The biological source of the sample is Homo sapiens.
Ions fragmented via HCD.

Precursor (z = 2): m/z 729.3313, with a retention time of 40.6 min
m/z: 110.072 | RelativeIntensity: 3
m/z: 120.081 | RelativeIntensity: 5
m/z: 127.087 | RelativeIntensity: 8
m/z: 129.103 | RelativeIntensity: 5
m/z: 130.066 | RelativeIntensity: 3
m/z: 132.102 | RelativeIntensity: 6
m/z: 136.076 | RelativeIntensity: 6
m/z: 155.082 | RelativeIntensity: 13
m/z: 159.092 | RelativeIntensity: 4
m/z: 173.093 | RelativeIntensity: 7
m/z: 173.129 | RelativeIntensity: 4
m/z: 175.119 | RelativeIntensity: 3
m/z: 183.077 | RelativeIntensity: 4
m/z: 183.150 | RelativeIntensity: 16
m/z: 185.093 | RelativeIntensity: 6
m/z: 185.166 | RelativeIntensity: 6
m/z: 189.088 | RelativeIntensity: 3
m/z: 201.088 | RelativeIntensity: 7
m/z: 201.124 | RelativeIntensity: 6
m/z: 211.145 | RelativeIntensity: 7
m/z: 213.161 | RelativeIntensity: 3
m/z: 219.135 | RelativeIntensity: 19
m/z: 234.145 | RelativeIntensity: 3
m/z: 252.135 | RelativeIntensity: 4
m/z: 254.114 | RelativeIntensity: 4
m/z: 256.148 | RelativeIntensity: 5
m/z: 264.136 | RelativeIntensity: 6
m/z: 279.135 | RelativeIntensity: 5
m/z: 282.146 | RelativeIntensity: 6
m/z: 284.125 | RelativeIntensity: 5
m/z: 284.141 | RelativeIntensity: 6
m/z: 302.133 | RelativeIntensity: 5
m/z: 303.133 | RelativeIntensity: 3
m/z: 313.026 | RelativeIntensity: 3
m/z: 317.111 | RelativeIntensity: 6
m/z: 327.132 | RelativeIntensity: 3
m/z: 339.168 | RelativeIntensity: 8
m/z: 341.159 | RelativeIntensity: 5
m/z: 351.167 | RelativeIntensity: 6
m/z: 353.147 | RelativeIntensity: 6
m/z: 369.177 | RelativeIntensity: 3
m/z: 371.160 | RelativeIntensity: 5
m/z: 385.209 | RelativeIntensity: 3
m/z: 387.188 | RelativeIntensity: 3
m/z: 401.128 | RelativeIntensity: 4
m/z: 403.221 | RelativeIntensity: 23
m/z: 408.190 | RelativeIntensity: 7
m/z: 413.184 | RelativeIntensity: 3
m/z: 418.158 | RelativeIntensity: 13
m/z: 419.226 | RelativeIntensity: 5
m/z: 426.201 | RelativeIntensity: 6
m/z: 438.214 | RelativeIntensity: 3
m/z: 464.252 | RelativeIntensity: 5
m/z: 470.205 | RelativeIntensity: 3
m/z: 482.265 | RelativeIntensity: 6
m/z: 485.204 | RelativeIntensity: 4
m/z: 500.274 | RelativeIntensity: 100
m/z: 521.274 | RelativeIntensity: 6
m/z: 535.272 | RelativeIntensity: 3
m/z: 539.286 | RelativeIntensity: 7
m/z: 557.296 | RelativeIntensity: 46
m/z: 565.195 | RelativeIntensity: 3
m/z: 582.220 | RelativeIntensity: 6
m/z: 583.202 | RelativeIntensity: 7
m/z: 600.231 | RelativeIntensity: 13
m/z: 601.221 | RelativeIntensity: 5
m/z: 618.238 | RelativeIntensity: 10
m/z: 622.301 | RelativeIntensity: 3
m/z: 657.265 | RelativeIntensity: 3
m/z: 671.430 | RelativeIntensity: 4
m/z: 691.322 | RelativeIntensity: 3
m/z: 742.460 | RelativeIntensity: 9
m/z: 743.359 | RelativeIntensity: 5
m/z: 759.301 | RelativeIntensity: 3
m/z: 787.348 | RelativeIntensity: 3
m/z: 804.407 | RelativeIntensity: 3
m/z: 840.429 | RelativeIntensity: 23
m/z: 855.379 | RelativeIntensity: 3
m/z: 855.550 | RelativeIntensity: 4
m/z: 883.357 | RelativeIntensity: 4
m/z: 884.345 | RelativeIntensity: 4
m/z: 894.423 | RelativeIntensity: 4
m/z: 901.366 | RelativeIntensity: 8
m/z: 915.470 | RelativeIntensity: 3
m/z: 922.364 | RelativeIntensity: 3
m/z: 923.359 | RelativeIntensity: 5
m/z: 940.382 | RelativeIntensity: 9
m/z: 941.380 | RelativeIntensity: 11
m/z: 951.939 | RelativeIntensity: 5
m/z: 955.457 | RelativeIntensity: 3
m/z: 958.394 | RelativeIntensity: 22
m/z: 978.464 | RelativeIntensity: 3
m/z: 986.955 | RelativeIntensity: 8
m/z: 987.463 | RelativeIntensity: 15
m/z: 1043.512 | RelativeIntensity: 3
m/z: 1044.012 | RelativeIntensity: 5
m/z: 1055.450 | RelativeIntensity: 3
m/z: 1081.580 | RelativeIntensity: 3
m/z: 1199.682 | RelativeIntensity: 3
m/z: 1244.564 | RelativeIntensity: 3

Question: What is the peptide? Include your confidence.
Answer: EATSNDPWGPPSSL (0.99)

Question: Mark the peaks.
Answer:
y1 132.102
y2 219.135
y4 403.221
y5 500.274
y6 557.296
y8 840.429
y9 955.457
b2 201.088
b3 302.133
b6 618.238
b8 901.366
b9 958.394
b10 1055.450
y2-H2O 201.124
y4-H2O 385.209
y5-H2O 482.265
y6-H2O 539.286
b2-H2O 183.077
b3-H2O 284.125
b4-H2O 371.160
b5-H2O 485.204
b6-H2O 600.231
b8-H2O 883.357
b8-NH3 884.345
b9-H2O 940.382
a2 173.093
int. GP-CO 127.087
int. GP 155.082
int. PS 185.093
int. TS 189.088
int. GPP 252.135
int. PPS-H2O 264.136
int. PPS 282.146
int. PW 284.141
int. TSN 303.133
int. SND 317.111
int. NDP 327.132
int. GPPS 339.168
int. PPSS 369.177
int. TSND 418.158
int. PWGP 438.214
int. PWGPP 535.272
int. PWGPPS 622.301
imm(W) 159.092
b9-H2O isotope 941.380

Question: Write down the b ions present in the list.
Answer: b2, b3, b6, b8, b9 and b10.

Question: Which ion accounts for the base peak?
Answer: m/z 500.274 = y5; the last 5 residues (PPSSL), charge 1+.

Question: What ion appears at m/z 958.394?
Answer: At m/z 958.394: b9, corresponding to the first 9 residues (EATSNDPWG), charge 1+.

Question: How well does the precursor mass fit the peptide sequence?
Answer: +0.7 ppm, based on a calculated m/z of 729.3308.